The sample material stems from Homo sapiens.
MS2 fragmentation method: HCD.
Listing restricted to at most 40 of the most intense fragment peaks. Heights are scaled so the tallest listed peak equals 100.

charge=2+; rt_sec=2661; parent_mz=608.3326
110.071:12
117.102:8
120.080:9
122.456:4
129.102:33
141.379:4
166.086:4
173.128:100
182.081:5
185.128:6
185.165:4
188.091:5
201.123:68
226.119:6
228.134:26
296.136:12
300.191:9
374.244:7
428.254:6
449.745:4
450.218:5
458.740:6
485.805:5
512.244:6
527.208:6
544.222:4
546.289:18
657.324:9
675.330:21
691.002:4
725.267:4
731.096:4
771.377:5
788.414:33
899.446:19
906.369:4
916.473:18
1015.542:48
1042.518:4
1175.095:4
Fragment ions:
374.244	y3
546.289	y5
675.330	y6
788.414	y7
916.473	y8
458.740	y8²⁺
1015.542	y9
201.123	b2
300.191	b3
428.254	b4
657.324	y6-H2O
899.446	y8-NH3
173.128	a2
228.134	int. VQ
Putative peptide: TVVQLEGDNKL
How sure: 0.99
Modifications: none | Elemental formula: C52H90N14O19 | Calculated mass: 1214.6507 Da | Intensity explained: 69% | Bonds covered: 6 of 10 | Source protein: Fatty acid-binding protein, liver (FABP1, P07148) | Organism: Homo sapiens | Precursor neutral mass: 1214.651 Da | Stretches of unproven order: T1-V2, G7-D8, N9-L11